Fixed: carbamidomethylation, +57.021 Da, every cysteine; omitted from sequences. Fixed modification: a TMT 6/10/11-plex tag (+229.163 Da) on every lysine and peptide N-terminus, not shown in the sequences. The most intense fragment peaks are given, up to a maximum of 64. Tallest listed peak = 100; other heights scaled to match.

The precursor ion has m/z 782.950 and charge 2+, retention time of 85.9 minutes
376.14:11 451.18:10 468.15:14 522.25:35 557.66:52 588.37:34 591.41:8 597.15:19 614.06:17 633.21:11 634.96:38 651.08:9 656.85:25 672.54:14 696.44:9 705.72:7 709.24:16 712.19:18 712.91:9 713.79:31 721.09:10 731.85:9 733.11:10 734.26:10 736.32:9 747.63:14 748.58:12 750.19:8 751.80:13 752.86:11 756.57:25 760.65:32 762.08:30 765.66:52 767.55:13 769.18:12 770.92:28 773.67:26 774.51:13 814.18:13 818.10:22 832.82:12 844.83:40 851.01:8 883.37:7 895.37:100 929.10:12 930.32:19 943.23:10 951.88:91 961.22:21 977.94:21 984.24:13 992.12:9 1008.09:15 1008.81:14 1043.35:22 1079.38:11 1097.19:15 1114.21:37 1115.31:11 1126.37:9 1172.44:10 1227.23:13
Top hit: YEITFTLPPVR, very likely
Modifications: only the fixed ones
Elemental formula: C72[13C]4H118N15[15N]O19
Share of listed intensity explained: 16%
Bond coverage: 7 of 10
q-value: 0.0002
From protein: Adipose-secreted signaling protein (Adissp, Q9D1K7)
Protein positions: 64-74
Organism: Mus musculus
Neutral mass: 1563.885 Da
Order not shown by the fragments: P8-R11
Explained peaks:
- 468.15: y4
- 522.25: b2 or y9²⁺
- 634.96: b3
- 736.32: b4
- 773.67: prec-H2O²⁺
- 883.37: b5
- 930.32: y8
- 984.24: b6
- 1043.35: y9
- 1079.38: b7-H2O
- 1172.44: y10

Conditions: Sample organism: Mus musculus. Protein cleavage by trypsin. Ions fragmented via CID. Expect fragment mass errors of up to 0.5 m/z.